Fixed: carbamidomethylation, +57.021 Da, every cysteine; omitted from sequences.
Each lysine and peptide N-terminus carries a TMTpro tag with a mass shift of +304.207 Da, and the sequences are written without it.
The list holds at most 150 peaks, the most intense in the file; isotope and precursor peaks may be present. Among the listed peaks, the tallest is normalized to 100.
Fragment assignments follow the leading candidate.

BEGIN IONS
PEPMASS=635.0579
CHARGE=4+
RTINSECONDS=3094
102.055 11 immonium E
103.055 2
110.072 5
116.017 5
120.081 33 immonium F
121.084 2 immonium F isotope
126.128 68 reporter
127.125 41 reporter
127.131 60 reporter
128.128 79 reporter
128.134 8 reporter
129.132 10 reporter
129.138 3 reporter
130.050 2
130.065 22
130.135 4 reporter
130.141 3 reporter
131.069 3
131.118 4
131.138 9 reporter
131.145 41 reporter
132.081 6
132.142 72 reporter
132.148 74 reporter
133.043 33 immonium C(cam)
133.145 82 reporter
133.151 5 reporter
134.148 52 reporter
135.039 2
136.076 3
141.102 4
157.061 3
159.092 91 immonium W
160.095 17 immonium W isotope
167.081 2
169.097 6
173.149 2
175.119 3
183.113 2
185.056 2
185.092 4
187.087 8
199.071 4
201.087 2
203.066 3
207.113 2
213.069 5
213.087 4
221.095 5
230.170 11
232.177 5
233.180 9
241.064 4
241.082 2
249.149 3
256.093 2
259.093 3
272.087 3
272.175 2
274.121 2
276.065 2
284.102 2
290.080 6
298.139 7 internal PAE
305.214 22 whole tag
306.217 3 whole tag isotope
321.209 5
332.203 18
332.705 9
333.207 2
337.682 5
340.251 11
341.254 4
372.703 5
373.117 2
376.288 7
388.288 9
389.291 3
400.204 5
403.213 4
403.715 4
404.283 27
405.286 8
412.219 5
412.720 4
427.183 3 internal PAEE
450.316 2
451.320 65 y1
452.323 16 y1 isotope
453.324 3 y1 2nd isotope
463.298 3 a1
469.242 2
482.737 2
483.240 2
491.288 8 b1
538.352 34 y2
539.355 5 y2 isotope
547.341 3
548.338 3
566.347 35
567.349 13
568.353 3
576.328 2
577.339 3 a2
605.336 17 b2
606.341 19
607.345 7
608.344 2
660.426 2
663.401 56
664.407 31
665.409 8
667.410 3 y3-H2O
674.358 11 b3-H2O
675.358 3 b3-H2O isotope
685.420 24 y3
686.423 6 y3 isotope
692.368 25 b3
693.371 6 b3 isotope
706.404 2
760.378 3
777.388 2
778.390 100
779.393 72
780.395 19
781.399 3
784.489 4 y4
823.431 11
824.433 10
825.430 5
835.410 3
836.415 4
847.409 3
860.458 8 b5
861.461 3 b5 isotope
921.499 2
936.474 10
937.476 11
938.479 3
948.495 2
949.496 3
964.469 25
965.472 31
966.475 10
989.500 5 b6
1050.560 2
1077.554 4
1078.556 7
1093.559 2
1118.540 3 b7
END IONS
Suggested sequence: WNSPAEEGSSDCEVFSK (high, 99%)
Modifications: only the fixed ones
Formula: C97[13C]14H167N23[15N]4O38S
Intensity explained: 56%
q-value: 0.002
Protein's organism: Homo sapiens
Residues the ladder does not order: P4-A5, G8-E13

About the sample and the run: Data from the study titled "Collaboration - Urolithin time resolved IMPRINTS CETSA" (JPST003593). Material from Homo sapiens was analysed. Time-resolved IMPRINTS-CETSA was used to profile changes in protein thermal stability and abundance in HEK293 cells treated with urolithin. Cells from three biological replicates treated with DMSO or urolithin for 30 min, 2 h, 6 h and 12 h were heated and multiplexed with TMT16 labels, and each multiplex was fractionated before LC-MS. Sample details: strain: HEK293; material: cells; fraction: 8. The proteins were cleaved with trypsin. MS2 spectra: HCD, acquired on Q Exactive.